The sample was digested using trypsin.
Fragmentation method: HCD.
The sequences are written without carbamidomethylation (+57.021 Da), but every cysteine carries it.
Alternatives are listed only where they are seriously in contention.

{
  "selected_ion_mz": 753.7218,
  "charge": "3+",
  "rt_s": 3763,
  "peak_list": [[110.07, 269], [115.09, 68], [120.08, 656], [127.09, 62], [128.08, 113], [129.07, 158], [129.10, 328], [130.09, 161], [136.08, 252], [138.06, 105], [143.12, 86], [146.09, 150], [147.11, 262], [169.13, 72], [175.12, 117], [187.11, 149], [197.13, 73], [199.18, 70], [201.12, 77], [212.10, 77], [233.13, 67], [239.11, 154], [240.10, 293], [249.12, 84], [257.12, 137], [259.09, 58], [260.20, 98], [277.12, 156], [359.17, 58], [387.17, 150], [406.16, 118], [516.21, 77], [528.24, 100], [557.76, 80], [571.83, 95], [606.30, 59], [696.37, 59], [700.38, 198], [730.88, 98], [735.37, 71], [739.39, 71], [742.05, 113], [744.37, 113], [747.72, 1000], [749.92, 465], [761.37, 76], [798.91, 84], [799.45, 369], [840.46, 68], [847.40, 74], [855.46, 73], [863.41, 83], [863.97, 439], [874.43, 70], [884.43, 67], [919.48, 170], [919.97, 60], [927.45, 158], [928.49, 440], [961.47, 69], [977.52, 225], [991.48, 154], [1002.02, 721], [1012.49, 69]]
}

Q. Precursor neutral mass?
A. The neutral mass is 2258.144 Da, from (m/z − 1.00728) × 3.

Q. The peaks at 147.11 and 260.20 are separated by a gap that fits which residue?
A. The peaks are 113.09 apart, matching leucine or isoleucine (L/I) with residue mass 113.08.

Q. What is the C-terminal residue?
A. Lysine (K)

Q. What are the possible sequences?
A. QQFEEVVQELRVEQEQIK
Probability: 99%
Lower-ranked matches: none in contention

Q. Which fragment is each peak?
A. 120.08 -> imm. F, 129.10 -> y1-H2O, 130.09 -> y1-NH3, 147.11 -> y1, 239.11 -> b2-H2O, 240.10 -> b2-NH3, 249.12 -> int. FE-CO, 257.12 -> b2, 259.09 -> int. EE, 260.20 -> y2, 277.12 -> int. FE, 387.17 -> b3-NH3, 406.16 -> int. FEE, 516.21 -> b4-NH3, 571.83 -> y9++, 700.38 -> y11++, 747.72 -> precursor-H2O+++, 749.92 -> y12++, 798.91 -> b13-H2O++, 799.45 -> y13++, 855.46 -> y7-H2O, 863.41 -> b14-NH3++, 863.97 -> y14++, 919.48 -> y15-H2O++, 919.97 -> y15-NH3++, 927.45 -> b15-H2O++, 928.49 -> y15++, 991.48 -> b16-H2O++, 1002.02 -> y16++

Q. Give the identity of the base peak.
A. At m/z 747.72 the ion is precursor-H2O+++, which denotes the whole peptide after loss of water.